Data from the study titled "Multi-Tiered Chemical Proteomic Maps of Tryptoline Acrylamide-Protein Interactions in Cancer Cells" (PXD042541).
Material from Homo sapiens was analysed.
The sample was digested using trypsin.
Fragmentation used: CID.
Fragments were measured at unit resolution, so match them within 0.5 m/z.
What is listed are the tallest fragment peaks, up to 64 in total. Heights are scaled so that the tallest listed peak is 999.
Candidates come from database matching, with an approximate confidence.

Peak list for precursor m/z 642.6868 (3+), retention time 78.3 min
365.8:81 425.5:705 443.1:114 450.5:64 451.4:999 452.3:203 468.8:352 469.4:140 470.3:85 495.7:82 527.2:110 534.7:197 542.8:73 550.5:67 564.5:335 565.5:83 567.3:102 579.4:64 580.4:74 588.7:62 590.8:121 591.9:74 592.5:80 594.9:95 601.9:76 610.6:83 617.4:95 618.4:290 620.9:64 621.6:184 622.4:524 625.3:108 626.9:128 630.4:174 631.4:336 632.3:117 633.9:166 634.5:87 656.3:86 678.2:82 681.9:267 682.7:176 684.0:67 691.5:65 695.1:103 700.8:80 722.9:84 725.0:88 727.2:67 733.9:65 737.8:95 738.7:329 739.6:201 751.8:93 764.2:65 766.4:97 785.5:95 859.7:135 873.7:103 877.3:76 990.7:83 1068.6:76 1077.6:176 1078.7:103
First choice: VTNGAFTGEISPGMIK[+304.2071]
Match probability: 99%
Runners-up: none
Modified residues: a TMTpro tag on K16
Chemical formula: C79[13C]7H141N19[15N]2O26S
Calculated monoisotopic mass: 1925.0253 Da
Error: +6.9 ppm
Explained intensity: 43%
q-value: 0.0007
Species: Homo sapiens
Residues whose order the peaks leave open: V1-T7, G8-E9, P12-M14
Peak annotations: 365.8 is b8-H2O^2, 425.5 is y5^2, 451.4 is y1, 452.3 is y1 isotope, 468.8 is y6^2, 495.7 is b10^2, 564.5 is y2, 565.5 is y2 isotope, 618.4 is y9^2, 681.9 is b14^2, 691.5 is b7, 738.7 is b15^2, 877.3 is b9, 990.7 is b10, 1077.6 is b11, 1078.7 is b11 isotope